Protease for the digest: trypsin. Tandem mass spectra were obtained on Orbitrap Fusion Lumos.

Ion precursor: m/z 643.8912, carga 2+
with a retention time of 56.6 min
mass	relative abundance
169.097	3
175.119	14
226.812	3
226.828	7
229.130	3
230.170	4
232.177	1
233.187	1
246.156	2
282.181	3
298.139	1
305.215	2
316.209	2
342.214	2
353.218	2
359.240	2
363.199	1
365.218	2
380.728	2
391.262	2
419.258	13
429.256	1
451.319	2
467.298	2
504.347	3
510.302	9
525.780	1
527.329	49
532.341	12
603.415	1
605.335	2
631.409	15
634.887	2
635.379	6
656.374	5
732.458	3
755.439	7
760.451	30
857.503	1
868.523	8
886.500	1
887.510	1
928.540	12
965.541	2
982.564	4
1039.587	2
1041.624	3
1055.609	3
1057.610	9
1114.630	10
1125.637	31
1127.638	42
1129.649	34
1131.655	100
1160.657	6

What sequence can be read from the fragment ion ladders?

Precursor record: m/z 643.8912 | charge 2+ | neutral mass 1285.768 Da.

y ladder as read from the C-terminus, with water plus a proton (19.018) as the base:
y1 175.119: +156.101 = R
y2 246.156: +71.037 = A
y3 359.240: +113.084 = L/I
y5 527.329: +168.089 = a gap that may be A + P (this step gives no order)
y6 656.374: +129.045 = E
y7 755.439: +99.065 = V
y8 868.523: +113.084 = L/I
The last y ion falls 418.25 short of MH+, which corresponds to N with the terminal +304.21

The b ions, taken from the N-terminus, build up from a proton (1.007):
b1 419.258: +418.251 = N with the terminal +304.21
b2 532.341: +113.083 = L/I
b3 631.409: +99.068 = V
b4 760.451: +129.042 = E
b5 857.503: +97.052 = P
b6 928.540: +71.037 = A
b7 1041.624: +113.084 = L/I
MH+ - H2O - last b ion: 227.14 = a gap that may be A + R, or L/I + N, or Q + V (this step gives no order)

So the match is (tmtpro)-NLVEPAIAR, and its mass works out to 1285.768 Da. The mass differences alone cannot distinguish L from I.

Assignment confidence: secure, 99%
Assigned peaks:
int. PA 169.097
y1+ 175.119
y2-NH3+ 229.130
y2+ 246.156
int. PAI 282.181
int. EPA 298.139
intact tag 305.215
y3-NH3+ 342.214
int. PAIA 353.218
y3+ 359.240
a1+ 391.262
b1+ 419.258
a2+ 504.347
y5-NH3+ 510.302
y5+ 527.329
b2+ 532.341
a3+ 603.415
b3+ 631.409
parent-H2O++ 634.887
parent-NH3++ 635.379
y6+ 656.374
a4+ 732.458
y7+ 755.439
b4+ 760.451
b5+ 857.503
y8+ 868.523
b6+ 928.540
b7+ 1041.624